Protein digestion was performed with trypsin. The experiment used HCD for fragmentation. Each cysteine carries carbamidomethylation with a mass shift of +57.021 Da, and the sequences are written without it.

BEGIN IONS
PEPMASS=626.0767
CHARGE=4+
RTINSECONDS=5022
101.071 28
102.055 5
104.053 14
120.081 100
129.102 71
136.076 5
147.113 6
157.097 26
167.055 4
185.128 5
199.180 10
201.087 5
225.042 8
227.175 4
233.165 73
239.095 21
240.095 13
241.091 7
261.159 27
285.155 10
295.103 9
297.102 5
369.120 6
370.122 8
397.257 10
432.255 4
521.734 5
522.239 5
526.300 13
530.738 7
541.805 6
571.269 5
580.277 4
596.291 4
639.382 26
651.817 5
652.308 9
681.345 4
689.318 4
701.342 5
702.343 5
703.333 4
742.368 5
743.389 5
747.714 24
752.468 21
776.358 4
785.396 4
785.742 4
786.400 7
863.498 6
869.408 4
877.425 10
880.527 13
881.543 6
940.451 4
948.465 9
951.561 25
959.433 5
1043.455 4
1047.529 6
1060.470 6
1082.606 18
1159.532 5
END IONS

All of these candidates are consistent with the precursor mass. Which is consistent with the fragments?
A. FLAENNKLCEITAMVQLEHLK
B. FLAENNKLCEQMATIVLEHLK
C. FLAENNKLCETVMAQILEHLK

Option C.

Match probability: 99%
Peak labels: 101.071 [imm. Q], 102.055 [imm. E], 104.053 [imm. M], 120.081 [imm. F], 129.102 [y1-H2O+], 147.113 [y1+], 185.128 [internal LA], 199.180 [internal IL-CO], 201.087 [internal AE], 227.175 [internal IL], 233.165 [a2+], 261.159 [b2+], 397.257 [y3+], 432.255 [y7-NH3++], 526.300 [y4+], 541.805 [y9++], 639.382 [y5+], 651.817 [b11-H2O++], 652.308 [b11-NH3++], 689.318 [b6+], 701.342 [b12-H2O++], 747.714 [y19+++], 752.468 [y6+], 785.742 [b20+++], 786.400 [y13++], 863.498 [y7-NH3+], 880.527 [y7+], 951.561 [y8+], 1082.606 [y9+]